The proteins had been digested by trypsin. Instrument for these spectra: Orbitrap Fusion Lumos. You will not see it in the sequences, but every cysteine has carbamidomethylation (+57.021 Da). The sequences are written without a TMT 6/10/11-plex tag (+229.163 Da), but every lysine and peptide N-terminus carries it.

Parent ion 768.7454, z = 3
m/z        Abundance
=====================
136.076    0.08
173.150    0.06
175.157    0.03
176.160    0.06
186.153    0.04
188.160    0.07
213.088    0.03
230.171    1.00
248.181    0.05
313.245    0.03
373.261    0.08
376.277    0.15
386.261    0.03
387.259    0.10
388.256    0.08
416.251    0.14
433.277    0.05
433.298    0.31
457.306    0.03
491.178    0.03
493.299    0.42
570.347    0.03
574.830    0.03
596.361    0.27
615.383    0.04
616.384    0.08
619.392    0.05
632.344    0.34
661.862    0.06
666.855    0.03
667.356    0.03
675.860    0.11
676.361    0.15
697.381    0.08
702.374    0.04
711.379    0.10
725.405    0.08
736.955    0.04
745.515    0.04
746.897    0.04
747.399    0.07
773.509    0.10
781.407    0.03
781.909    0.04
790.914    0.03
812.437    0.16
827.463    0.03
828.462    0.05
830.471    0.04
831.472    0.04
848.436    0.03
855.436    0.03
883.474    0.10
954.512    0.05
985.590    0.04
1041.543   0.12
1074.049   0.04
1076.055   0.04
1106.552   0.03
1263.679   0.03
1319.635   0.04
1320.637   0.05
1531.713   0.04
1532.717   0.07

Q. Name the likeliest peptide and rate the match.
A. WKPDYDSAASEYGK
Certainty: near certain, 99%

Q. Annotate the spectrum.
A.
* 376.277 = y1
* 433.298 = y2
* 596.361 = y3
* 725.405 = y4
* 812.437 = y5
* 883.474 = y6
* 954.512 = y7
* 1041.543 = y8
* 1319.635 = y10
* 1531.713 = y12
* 416.251 = b1
* 773.509 = b2
* 387.259 = b2²⁺
* 985.590 = b4
* 493.299 = b4²⁺
* 574.830 = b5²⁺
* 1263.679 = b6
* 632.344 = b6²⁺
* 675.860 = b7²⁺
* 711.379 = b8²⁺
* 746.897 = b9²⁺
* 666.855 = b7-H2O²⁺
* 702.374 = b8-H2O²⁺
* 781.407 = b10-H2O²⁺
* 388.256 = a1
* 745.515 = a2
* 213.088 = PD internal
* 491.178 = PDYD internal
* 570.347 = KPD internal
* 136.076 = Y immonium
* 230.171 = intact tag
* 667.356 = b7-H2O²⁺ 13C
* 676.361 = b7²⁺ 13C
* 747.399 = b9²⁺ 13C
* 781.909 = b10-H2O²⁺ 13C
* 1320.637 = y10 13C
* 1532.717 = y12 13C

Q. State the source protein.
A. Gamma-soluble NSF attachment protein (Napg, Q9CWZ7), residues 27 to 40.

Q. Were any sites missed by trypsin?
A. Zero missed sites.

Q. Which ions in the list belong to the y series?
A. y1, y2, y3, y4, y5, y6, y7, y8, y10 and y12.

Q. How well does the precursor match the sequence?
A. Referenced to the computed m/z of 768.7420, the error is +4.4 ppm.